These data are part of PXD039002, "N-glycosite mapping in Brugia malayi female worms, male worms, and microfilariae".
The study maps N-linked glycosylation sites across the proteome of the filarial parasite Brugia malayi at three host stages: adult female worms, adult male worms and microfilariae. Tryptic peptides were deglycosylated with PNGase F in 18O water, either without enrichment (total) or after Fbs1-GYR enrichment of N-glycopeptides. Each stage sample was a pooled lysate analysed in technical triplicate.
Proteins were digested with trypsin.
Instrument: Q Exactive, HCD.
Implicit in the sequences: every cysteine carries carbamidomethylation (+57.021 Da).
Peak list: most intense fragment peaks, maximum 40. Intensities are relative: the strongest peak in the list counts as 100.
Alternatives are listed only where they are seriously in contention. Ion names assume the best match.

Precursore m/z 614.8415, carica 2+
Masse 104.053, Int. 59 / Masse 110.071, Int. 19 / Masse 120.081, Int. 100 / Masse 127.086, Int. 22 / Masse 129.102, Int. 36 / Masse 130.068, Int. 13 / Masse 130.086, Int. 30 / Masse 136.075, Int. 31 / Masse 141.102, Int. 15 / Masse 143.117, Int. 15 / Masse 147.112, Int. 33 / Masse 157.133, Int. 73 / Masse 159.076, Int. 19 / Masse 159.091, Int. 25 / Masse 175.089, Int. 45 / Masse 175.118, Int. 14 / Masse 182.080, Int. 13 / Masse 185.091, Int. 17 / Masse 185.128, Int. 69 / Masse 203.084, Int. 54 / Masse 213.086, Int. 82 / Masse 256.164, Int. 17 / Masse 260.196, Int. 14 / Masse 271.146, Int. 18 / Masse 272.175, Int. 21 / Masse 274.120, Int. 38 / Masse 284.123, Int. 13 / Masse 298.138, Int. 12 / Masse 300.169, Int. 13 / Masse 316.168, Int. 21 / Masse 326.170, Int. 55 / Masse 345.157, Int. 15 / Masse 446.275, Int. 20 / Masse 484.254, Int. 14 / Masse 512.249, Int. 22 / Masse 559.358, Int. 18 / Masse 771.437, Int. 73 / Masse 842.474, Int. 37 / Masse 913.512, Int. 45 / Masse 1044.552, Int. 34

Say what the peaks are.
147.112 (y1); 260.196 (y2); 446.275 (y3); 559.358 (y4); 771.437 (y6); 842.474 (y7); 913.512 (y8); 1044.552 (y9); 185.128 (b2); 316.168 (b3); 129.102 (y1-H2O); 130.086 (y1-NH3); 157.133 (a2); 175.089 (internal AM-CO); 185.091 (internal PD-CO); 203.084 (internal AM); 213.086 (internal PD); 272.175 (internal LW-CO); 274.120 (internal AMA); 284.123 (internal APD); 300.169 (internal LW); 326.170 (internal PDL); 345.157 (internal AMAA); 512.249 (internal PDLW); 104.053 (M immonium); 159.091 (W immonium)

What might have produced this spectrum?
LAMAAPDLWIK
P(correct): 0.99

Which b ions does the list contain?
b2 and b3.

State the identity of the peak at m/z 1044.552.
m/z 1044.552 is due to y9, that is, the last 9 residues (MAAPDLWIK), charge 1+.